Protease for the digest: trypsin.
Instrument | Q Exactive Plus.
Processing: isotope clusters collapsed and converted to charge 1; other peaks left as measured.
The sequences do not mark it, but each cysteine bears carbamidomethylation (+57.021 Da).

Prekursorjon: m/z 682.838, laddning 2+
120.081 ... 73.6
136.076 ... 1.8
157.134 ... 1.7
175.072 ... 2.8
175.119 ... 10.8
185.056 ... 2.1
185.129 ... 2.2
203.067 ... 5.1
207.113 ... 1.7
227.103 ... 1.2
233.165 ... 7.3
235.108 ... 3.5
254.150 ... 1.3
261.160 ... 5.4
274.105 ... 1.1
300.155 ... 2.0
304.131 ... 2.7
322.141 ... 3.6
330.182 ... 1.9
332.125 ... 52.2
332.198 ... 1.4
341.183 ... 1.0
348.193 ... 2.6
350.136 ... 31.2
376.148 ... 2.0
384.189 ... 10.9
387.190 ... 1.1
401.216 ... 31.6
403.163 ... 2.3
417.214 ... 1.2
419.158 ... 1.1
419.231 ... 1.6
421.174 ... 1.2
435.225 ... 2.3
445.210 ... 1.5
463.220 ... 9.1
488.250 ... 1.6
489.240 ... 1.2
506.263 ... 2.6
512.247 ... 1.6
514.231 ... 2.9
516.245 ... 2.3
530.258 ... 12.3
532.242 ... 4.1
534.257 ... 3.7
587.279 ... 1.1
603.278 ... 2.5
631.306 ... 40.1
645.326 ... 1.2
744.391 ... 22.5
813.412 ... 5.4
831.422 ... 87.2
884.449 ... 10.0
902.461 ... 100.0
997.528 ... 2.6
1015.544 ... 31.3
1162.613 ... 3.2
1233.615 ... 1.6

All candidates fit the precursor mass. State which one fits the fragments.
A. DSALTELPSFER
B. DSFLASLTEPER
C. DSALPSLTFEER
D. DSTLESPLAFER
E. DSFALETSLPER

Select B (DSFLASLTEPER). b and y ions that find a matching peak: 5 for A, 13 for B, 5 for C, 3 for D and 9 for E.

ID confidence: 0.99
Peaks accounted for: immonium F at 120.081, internal-LA-CO at 157.134, a2 at 175.072, y1 at 175.119, b2-H2O at 185.056, internal-LA at 185.129, b2 at 203.067, internal-SF-CO at 207.113, internal-EP at 227.103, internal-FL-CO at 233.165, internal-SF at 235.108, internal-FL at 261.160, a3 at 322.141, internal-SFL-H2O at 330.182, b3-H2O at 332.125, internal-FLA at 332.198, internal-SFL at 348.193, b3 at 350.136, y3-NH3 at 384.189, y3 at 401.216, internal-SFLA at 419.231, a4 at 435.225, b4-H2O at 445.210, b4 at 463.220, a5 at 506.263, y4-H2O at 512.247, b5-H2O at 516.245, y4 at 530.258, b5 at 534.257, b6-H2O at 603.278, y5 at 631.306, y6 at 744.391, y7-H2O at 813.412, y7 at 831.422, y8-H2O at 884.449, y8 at 902.461, y9-H2O at 997.528, y9 at 1015.544, y10 at 1162.613